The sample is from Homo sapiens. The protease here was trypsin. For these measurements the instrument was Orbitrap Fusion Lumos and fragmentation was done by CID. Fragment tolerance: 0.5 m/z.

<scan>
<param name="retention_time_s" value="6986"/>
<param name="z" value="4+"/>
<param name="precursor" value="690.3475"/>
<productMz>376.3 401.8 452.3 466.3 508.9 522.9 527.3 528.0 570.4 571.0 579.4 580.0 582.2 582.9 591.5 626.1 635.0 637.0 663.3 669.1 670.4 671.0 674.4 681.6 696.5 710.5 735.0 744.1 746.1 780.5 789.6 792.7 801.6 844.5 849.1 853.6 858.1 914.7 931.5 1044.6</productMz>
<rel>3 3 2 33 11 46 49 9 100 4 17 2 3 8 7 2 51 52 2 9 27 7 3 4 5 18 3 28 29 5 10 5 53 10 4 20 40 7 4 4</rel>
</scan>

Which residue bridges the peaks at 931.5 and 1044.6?
Subtraction gives 113.1, which matches the residue mass of leucine or isoleucine (L/I) (113.1).

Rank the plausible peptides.
- [TMT6plex]-HFC[Carbamidomethyl]QEILDFASQPSDSPGHK[TMT6plex]	99%

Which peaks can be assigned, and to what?
y1 = 376.3; b4++ = 401.8; b5++ = 466.3; b6++ = 522.9; y8++ = 527.3; y3 = 570.4; b7++ = 579.4; y9++ = 591.5; y10++ = 635.0; b8++ = 637.0; y11++ = 670.4; b3 = 674.4; b9++ = 710.5; y12-H2O++ = 735.0; y12++ = 744.1; b10++ = 746.1; b11-H2O++ = 780.5; b11++ = 789.6; y13++ = 801.6; b12-H2O++ = 844.5; y14-H2O++ = 849.1; b12++ = 853.6; y14++ = 858.1; y15++ = 914.7; b5 = 931.5; b6 = 1044.6